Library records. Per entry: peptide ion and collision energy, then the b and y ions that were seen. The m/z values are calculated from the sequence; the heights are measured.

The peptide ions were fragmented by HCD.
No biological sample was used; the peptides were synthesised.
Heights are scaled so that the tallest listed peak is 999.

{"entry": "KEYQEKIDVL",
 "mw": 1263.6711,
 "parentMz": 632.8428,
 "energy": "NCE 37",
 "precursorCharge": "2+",
 "peak_list": [[132.102, 391, "y1"], [231.170, 434, "y2"], [258.145, 782, "b2"], [403.706, 43, "b6++"], [460.248, 174, "b7++"], [517.761, 739, "b8++"], [549.267, 478, "b4"], [567.295, 174, "b9++"], [587.376, 261, "y5"], [678.309, 869, "b5"], [716.419, 217, "y6"], [806.404, 999, "b6"], [844.477, 43, "y7"], [919.488, 304, "b7"], [1007.541, 87, "y8"], [1034.515, 652, "b8"], [1133.584, 87, "b9"]]}

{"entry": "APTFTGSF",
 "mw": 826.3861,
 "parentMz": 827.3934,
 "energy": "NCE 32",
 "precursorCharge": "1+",
 "peak_list": [[166.086, 160, "y1"], [169.097, 430, "b2"], [253.118, 230, "y2"], [270.145, 999, "b3"], [310.140, 180, "y3"], [411.187, 260, "y4"], [417.213, 490, "b4"], [518.261, 240, "b5"], [558.256, 160, "y5"], [575.282, 210, "b6"], [662.314, 170, "b7"], [756.356, 300, "y7"]]}

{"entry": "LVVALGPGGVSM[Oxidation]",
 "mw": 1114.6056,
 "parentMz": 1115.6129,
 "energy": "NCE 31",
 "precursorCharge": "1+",
 "peak_list": [[213.160, 80, "b2"], [253.085, 190, "y2"], [312.228, 150, "b3"], [352.154, 60, "y3"], [383.265, 300, "b4"], [409.175, 50, "y4"], [466.197, 40, "y5"], [496.349, 80, "b5"], [553.371, 60, "b6"], [563.249, 999, "y6"], [620.271, 899, "y7"], [733.355, 200, "y8"], [764.466, 130, "b9"], [804.392, 80, "y9"], [863.535, 40, "b10"]]}

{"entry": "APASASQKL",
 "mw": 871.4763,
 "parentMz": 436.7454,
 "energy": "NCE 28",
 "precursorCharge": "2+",
 "peak_list": [[132.102, 40, "y1"], [169.097, 300, "b2"], [240.134, 120, "b3"], [260.197, 100, "y2"], [327.166, 90, "b4"], [398.203, 30, "b5"], [401.227, 999, "y8++"], [475.287, 70, "y4"], [546.325, 70, "y5"], [633.357, 330, "y6"], [704.394, 490, "y7"], [801.446, 100, "y8"]]}

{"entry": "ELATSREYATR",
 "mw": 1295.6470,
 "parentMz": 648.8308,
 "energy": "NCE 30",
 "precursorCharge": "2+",
 "peak_list": [[175.119, 609, "y1"], [243.134, 250, "b2"], [276.167, 70, "y2"], [314.171, 70, "b3"], [347.204, 90, "y3"], [398.209, 20, "y6++"], [441.725, 50, "y7++"], [492.249, 30, "y8++"], [502.251, 30, "b5"], [510.267, 320, "y4"], [527.767, 110, "y9++"], [584.309, 999, "y10++"], [639.310, 230, "y5"], [658.352, 80, "b6"], [787.394, 200, "b7"], [950.458, 40, "b8"], [1021.495, 150, "b9"], [1122.543, 260, "b10"]]}

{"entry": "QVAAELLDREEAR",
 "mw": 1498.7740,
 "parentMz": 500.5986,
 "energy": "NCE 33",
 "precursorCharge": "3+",
 "peak_list": [[175.119, 70, "y1"], [228.134, 40, "b2"], [246.156, 70, "y2"], [330.675, 160, "y5++"], [375.199, 20, "y3"], [388.188, 50, "y6++"], [444.730, 110, "y7++"], [501.272, 410, "y8++"], [504.241, 30, "y4"], [565.794, 370, "y9++"], [601.312, 390, "y10++"], [627.820, 20, "b11++"], [636.831, 999, "y11++"], [660.342, 10, "y5"], [686.365, 80, "y12++"]]}